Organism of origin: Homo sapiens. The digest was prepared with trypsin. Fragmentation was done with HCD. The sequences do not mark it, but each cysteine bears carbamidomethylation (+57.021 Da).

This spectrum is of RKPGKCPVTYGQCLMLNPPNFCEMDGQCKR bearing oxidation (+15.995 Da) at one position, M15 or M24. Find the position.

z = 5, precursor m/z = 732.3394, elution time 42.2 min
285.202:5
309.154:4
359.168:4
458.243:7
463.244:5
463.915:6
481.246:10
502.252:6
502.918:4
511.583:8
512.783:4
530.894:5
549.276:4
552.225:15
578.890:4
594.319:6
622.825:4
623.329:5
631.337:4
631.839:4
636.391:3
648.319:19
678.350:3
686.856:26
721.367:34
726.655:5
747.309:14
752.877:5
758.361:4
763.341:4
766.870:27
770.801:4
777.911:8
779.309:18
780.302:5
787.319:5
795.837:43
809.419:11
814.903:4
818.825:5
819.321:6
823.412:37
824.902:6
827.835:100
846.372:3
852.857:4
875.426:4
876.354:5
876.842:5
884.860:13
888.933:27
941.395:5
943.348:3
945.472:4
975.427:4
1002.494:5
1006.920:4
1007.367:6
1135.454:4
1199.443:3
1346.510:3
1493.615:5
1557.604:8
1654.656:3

The modification lies on M24, hence RKPGKCPVTYGQCLMLNPPNFCEM[+15.9949]DGQCKR. The assignment to M24 agrees with y12^2+ at 779.309, y13^2+ at 827.835 and b15^2+ at 888.933, while the assignment to M15 does not.

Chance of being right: 0.99
Identified fragments: 285.202 b2 | 309.154 int NPP | 359.168 int PNF | 458.243 b12^3+ | 463.244 y3 | 511.583 b13^3+ | 512.783 b9^2+ | 549.276 b14^3+ | 552.225 y13^3+ | 594.319 b10^2+ | 622.825 b11^2+ | 623.329 b11^2+ isotope | 648.319 y5 | 678.350 b12-17^2+ | 686.856 b12^2+ | 747.309 y12-64^2+ | 758.361 b13-17^2+ | 763.341 y6 | 766.870 b13^2+ | 770.801 y12-17^2+ | 779.309 y12^2+ | 795.837 y13-64^2+ | 814.903 b14-17^2+ | 818.825 y13-18^2+ | 819.321 y13-17^2+ | 823.412 b14^2+ | 827.835 y13^2+ | 852.857 y14-64^2+ | 876.354 y14-17^2+ | 884.860 y14^2+ | 888.933 b15^2+ | 941.395 y15^2+ | 945.472 b16^2+ | 975.427 y8-64 | 1002.494 b17^2+ | 1006.920 y16^2+ | 1135.454 y9-64 | 1199.443 y9 | 1346.510 y10 | 1493.615 y12-64 | 1557.604 y12 | 1654.656 y13